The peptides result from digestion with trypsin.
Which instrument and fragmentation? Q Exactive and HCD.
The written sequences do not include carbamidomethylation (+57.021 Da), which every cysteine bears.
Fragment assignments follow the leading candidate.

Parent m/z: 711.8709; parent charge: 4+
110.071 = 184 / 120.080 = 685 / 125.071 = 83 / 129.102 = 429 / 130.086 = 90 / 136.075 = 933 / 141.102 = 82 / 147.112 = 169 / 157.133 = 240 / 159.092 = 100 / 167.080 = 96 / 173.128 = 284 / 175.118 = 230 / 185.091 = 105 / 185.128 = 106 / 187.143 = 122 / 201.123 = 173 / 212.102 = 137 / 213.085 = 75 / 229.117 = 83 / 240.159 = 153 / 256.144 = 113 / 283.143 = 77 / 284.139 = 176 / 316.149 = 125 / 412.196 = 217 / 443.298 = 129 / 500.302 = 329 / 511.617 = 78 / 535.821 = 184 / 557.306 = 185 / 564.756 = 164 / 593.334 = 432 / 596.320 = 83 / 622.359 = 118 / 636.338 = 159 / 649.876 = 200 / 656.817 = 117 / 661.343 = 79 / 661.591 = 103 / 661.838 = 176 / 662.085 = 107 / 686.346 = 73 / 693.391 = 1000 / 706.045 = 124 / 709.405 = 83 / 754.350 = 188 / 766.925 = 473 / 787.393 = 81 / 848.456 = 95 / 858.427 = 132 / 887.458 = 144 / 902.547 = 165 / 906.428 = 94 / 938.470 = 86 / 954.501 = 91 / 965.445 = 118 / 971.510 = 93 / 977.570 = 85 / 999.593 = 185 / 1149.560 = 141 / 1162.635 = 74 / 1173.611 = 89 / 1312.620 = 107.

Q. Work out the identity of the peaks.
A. y1 +K at 147.11 | y4 +PAK at 443.30 | y6³⁺ +FK at 240.16 | y8 +PS at 902.55 | y9 +P at 999.59 | y9²⁺ at 500.30 | y10²⁺ +A at 535.82 | y11²⁺ +D at 593.33 | y12²⁺ +I at 649.88 | y13²⁺ +S at 693.39 | y14²⁺ +F at 766.93 | y14³⁺ at 511.62 | y15²⁺ +Y at 848.46 | y17³⁺ +PN at 636.34 | y23³⁺ at 887.46 | b2 +AL at 185.13 | b5 +PWQ at 596.32 | b6 +L at 709.41 | b8 +ND at 938.47 | b10 +PN at 1149.56 | b11 +Y at 1312.62 | y1-H2O at 129.10 | y1-NH3 at 130.09 | a2 at 157.13 | int. PS-H2O at 167.08 | int. SI-CO at 173.13 | int. PS at 185.09 | int. SI at 201.12 | int. PN at 212.10 | int. DP at 213.09 | int. ID at 229.12 | int. PW-CO at 256.14 | int. PW at 284.14 | int. SID at 316.15 | int. PWQ at 412.20 | int. PPSFK at 557.31 | int. PWQLND at 754.35 | Imm-F at 120.08 | Imm-Y at 136.08 | Imm-W at 159.09

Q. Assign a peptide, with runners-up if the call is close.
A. ALPWQLNDPNYFSIDAPPSFKPAKK
P(correct): 0.99

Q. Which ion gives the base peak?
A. The peak at m/z 693.391 comes from y13²⁺, that is, the last 13 residues (SIDAPPSFKPAKK), charge 2+.

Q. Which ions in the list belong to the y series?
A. y1, y4, y6, y8, y9, y10, y11, y12, y13, y14, y15, y17 and y23.